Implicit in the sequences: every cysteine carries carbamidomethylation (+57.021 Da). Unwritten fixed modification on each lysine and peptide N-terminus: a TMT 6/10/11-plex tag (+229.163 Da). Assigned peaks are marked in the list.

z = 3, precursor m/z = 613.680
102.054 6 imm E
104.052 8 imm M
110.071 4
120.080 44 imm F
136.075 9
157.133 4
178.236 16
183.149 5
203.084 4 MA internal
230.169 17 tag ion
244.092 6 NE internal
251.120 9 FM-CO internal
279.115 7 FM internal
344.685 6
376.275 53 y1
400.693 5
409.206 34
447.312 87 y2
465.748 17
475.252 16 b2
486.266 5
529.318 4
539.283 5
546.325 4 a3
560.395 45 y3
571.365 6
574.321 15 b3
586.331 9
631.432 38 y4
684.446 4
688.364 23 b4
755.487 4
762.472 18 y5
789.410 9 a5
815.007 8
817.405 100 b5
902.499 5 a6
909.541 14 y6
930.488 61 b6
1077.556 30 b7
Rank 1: MNVNEIFMAIAK - near certain, 99%
Molecular formula: C77[13C]8H141N17[15N]2O21S2
From protein: RAB5A, member RAS oncogene family (RAB5A, A0ABI7X7R5)
Location: 168-179
Peptide ends: one end was not made by the enzyme
Residues whose order the peaks leave open: M1-N2

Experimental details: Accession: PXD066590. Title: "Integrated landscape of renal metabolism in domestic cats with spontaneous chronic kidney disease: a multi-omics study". Sample: Felis catus. The sample: material: kidney cortex. The digestion used trypsin. Instrument = Orbitrap Fusion Lumos.